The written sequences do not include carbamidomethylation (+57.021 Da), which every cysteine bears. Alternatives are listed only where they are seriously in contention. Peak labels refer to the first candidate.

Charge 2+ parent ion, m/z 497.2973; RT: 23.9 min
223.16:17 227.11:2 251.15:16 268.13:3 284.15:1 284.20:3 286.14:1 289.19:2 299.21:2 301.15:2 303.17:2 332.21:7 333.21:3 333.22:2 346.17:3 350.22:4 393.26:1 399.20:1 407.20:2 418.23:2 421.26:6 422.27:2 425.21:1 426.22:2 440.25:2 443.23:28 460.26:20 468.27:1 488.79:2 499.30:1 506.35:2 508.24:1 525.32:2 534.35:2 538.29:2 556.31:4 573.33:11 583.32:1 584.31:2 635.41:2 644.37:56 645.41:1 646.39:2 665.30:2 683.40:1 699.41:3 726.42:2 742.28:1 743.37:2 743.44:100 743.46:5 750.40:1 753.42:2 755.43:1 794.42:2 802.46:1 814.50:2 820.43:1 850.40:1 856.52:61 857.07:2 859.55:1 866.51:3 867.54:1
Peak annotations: 223.16 = a_2; 251.15 = b_2; 284.20 = int LVA; 332.21 = b_3-18; 346.17 = y_3-17; 350.22 = b_3; 393.26 = a_4; 421.26 = b_4; 443.23 = y_4-17; 460.26 = y_4; 488.79 = p-17^2; 534.35 = b_5; 556.31 = y_5-17; 573.33 = y_5; 644.37 = y_6; 726.42 = y_7-17; 743.44 = y_7; 856.52 = y_8
Matches:
  HLVALPSTR (prob. 99%)
PTMs: none; Theoretical neutral mass: 992.5767 Da; Error: +3.4 ppm; Bonds covered: 5 of 8; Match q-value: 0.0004; Measured neutral mass: 992.580 Da

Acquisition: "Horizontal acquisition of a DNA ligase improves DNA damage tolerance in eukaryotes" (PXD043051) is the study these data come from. The sample was obtained from Adineta vaga. For digestion, trypsin was used. Acquisition was done on timsTOF Pro.